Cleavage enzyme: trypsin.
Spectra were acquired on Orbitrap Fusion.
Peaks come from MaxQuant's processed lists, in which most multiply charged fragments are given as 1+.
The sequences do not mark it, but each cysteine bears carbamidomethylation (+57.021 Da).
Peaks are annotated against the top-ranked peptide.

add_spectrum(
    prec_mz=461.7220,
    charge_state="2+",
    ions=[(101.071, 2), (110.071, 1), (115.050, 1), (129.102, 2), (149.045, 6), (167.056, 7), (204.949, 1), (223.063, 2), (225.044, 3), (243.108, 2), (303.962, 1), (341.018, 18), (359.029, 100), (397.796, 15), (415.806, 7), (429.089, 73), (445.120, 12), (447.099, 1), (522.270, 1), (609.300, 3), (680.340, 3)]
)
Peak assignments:
522.270 y5
609.300 y6
680.340 y7
115.050 b2
243.108 b3
129.102 y1-H2O
101.071 immonium Q
Candidates, best first: {"GGQASGGNFK": "probable, 90%"}
Formula: C38H59N13O14
Monoisotopic mass: 921.4304 Da
Error: -1.1 ppm
Explained intensity: 6%
Backbone bonds with an ion: 4 of 9
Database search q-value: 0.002
Observed mass: 921.429 Da
Stretches of unproven order: G6-K10